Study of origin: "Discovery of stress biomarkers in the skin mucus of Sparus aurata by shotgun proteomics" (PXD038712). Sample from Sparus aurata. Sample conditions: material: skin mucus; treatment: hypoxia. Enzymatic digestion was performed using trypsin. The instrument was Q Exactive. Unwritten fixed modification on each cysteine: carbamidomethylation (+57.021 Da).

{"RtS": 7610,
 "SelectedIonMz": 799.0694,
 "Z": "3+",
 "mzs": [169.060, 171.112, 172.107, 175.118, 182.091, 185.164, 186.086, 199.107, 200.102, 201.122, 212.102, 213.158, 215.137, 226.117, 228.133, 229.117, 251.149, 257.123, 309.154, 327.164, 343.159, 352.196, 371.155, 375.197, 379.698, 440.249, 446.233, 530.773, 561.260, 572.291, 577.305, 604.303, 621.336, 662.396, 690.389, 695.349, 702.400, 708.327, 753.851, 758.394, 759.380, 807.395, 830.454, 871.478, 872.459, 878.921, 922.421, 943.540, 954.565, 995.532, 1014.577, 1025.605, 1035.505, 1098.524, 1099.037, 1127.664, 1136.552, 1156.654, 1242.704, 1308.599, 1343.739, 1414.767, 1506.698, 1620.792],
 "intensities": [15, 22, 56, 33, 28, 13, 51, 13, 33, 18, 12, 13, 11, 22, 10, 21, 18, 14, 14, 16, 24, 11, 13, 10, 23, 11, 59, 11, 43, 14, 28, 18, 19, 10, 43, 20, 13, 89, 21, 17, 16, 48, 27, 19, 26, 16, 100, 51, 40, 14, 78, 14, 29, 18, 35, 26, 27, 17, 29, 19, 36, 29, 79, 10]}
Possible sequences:
  QAPQTIHLPTGDTLDVFDAAER [0.99]
Mods: none
Elemental formula: C104H163N29O36
Precursor mass error: +2.0 ppm
Share of listed intensity explained: 62%
Measured neutral mass: 2394.186 Da
Order not fixed by the main ion series: Q1-A2, P3-I6, H7-L8, P9-T10, G11-D12, A20-E21
Interpreted peaks:
y1: 175.118
y3: 375.197
y4: 446.233
y5: 561.260
y6: 708.327
y7: 807.395
y8: 922.421
y9: 1035.505
y10: 1136.552
y12: 1308.599
y14: 1506.698
y14^2: 753.851
y16^2: 878.921
b2: 200.102
b2-18: 182.091
b6-18: 621.336
b7-18: 758.394
b7-17: 759.380
b7-18^2: 379.698
b8-18: 871.478
b8-17: 872.459
a2: 172.107
internal PT-28: 171.112
internal PT: 199.107
internal LD-28: 201.122
internal TI: 215.137
internal PQ: 226.117
internal LD: 229.117
internal IH: 251.149
internal PQT-18: 309.154
internal PQT: 327.164
internal TIH: 352.196
internal PTGD: 371.155
internal PQTI: 440.249
internal PQTIH: 577.305
internal PQTIHL: 690.389